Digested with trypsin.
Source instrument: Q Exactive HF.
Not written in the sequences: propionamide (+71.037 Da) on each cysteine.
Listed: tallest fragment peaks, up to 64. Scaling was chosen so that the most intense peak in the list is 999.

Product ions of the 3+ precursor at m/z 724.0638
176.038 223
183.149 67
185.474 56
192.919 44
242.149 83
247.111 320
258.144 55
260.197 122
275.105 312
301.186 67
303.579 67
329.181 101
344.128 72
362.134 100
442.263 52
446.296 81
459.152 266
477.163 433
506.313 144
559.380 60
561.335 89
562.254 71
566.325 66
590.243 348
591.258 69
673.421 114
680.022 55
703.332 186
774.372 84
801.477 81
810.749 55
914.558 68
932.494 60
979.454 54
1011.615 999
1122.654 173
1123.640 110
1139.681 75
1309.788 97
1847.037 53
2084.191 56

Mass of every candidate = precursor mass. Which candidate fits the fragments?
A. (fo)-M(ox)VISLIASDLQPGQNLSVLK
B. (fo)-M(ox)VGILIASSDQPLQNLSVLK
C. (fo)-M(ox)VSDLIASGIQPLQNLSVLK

Answer: C
Matching the b and y ions to the spectrum gives 7 for A, 11 for B and 17 for C.

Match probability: 0.90
Assigned peaks:
1011.615	y9
477.163	b4
590.243	b5
247.111	a2
275.105	b2
459.152	b4-H2O
176.038	b1
703.332	b6
1122.654	y10-NH3
506.313	y9++
260.197	y2
673.421	y6
329.181	IASG internal
362.134	b3
1309.788	y12
561.335	y10-H2O++
774.372	b7
242.149	IQ internal
801.477	y7
446.296	y4
1139.681	y10
344.128	b3-H2O
562.254	a5
914.558	y8
566.325	PLQNL internal
559.380	y5
258.144	SGI internal